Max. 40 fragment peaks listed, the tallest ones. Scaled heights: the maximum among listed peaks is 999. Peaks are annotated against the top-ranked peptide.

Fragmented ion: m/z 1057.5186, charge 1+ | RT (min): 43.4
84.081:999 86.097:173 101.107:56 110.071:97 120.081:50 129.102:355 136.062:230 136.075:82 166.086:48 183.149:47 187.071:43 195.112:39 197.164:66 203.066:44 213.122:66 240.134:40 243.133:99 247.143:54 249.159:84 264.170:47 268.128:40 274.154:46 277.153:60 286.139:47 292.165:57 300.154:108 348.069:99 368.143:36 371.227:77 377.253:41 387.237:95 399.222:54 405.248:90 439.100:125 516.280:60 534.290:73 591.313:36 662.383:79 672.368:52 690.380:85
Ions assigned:
166.086  y1
368.143  y3
292.165  b2
405.248  b3
534.290  b4
591.313  b5
690.380  b6
516.280  b4-H2O
672.368  b6-H2O
101.107  a1
264.170  a2
377.253  a3
662.383  a6
268.128  internal-EGV-H2O
286.139  internal-EGV
300.154  internal-IEG
399.222  internal-IEGV
84.081  imm(K-NH3)
86.097  imm(L/I)
120.081  imm(F)
136.075  imm(Y)
Suggested sequence: KYIEGVSDF (prob. 0.99)
Bond coverage: 6 of 8 | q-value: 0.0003 | Protein match: Actin-binding protein IPP (IPP, Q9Y573) | Protein's organism: Homo sapiens | Observed mass: 1056.511 Da

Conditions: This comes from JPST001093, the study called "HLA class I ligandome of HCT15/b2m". The analysed material came from Homo sapiens. Proteolytic digestion was not part of the sample preparation. The data come from Q Exactive.